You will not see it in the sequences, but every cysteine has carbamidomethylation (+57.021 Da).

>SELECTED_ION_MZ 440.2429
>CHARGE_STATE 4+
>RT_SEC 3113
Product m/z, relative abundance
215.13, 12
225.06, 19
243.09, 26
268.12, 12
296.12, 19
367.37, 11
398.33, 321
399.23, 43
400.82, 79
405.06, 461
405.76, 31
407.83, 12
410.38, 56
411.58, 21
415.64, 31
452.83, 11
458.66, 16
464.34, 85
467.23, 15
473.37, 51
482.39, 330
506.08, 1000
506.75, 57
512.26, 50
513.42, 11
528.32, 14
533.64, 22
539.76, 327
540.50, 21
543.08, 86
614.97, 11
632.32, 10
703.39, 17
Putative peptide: (fo)-ITAAEALKHPWISHR
Assignment confidence: tentative, 55%
Next best: IT(fo)AAEALKHPWISHR - speculative, 25%; ITAAEALK(fo)HPWISHR - speculative, 5%; something unlisted - speculative, 15%
Fragment annotation, assuming the first: 512.26: y4, 398.33: y6^2 +PW, 415.64: y10^3, 506.08: y13^3 +AAE, 539.76: y14^3 +T, 243.09: b2 +(fo)-IT, 473.37: b9-H2O^2, 482.39: b9^2 or y12^3, 513.42: y4 13C

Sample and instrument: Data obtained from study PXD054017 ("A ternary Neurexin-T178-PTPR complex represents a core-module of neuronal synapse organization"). The study's record names Mus musculus and Rattus norvegicus. Sample conditions: material: brain membrane fraction; treatment: control IgG affinity purification; method: Orbitrap Elite, CID top10. The protease used was trypsin. Method used for fragmentation: CID. Fragments were measured at unit resolution, so match them within 0.5 m/z.